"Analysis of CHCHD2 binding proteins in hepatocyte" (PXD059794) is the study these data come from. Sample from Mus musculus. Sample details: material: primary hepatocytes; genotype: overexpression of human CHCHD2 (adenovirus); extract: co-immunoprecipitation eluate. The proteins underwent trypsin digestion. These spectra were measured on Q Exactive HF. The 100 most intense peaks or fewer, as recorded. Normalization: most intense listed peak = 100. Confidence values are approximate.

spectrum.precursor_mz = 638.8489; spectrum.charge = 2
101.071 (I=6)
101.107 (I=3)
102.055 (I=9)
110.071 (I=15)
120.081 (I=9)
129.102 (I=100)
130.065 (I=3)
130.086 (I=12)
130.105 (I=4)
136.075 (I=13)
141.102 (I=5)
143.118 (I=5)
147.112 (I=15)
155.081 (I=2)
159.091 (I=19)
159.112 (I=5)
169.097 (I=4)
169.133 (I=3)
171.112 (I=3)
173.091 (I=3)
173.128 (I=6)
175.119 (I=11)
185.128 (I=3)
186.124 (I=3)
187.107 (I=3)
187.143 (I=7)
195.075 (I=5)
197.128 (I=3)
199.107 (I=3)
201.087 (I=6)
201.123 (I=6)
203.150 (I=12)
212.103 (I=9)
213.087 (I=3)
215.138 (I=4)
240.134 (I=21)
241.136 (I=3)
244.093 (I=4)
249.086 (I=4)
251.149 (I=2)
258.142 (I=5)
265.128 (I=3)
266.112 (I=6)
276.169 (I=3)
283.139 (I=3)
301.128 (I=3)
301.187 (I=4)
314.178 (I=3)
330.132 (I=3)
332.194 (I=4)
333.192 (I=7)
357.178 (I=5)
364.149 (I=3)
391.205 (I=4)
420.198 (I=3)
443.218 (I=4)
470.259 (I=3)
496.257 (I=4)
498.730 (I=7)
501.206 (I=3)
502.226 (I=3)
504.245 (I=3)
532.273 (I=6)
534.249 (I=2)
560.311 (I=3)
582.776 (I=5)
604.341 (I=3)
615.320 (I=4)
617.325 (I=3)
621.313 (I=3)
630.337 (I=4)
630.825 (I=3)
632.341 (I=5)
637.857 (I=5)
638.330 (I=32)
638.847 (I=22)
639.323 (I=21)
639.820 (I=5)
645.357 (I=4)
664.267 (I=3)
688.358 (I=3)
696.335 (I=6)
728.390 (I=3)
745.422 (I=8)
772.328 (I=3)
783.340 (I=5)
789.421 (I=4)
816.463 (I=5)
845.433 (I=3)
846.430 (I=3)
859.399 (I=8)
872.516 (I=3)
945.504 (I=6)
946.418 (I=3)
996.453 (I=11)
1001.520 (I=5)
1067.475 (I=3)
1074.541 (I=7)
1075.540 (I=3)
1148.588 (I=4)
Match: VYTPVGKAEQGK
Confidence: secure
Alternatives: none found
Formula: C57H93N15O18
Theoretical neutral mass: 1275.6823 Da
Error: +0.7 ppm
Explained intensity: 35%
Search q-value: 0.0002
Protein match: Puromycin-sensitive aminopeptidase (Npepps, Q11011)
Residues whose order the peaks leave open: V1-V5, Q10-G11
Peak labels:
  101.07 immonium Q
  101.11 immonium K
  102.06 immonium E
  129.10 y1-H2O
  130.09 y1-NH3
  130.11 y1-H2O M+1
  136.08 immonium Y
  147.11 y1
  186.12 y2-H2O
  187.11 y2-NH3
  332.19 y3
  443.22 y4-H2O
  532.27 y5
  560.31 b5
  617.33 b6
  630.34 prec-NH3(2+)
  638.85 prec(2+)
  728.39 b7-NH3
  745.42 b7
  816.46 b8
  945.50 b9
Another precursor seems to contribute: NPAHYAEYWK, 2+, precursor 639.80. Ions: b2 212.10, b3 283.14, y2 333.19, b4 420.20, y3 496.26, y5 696.34, b7 783.34, y6 859.40, y7 996.45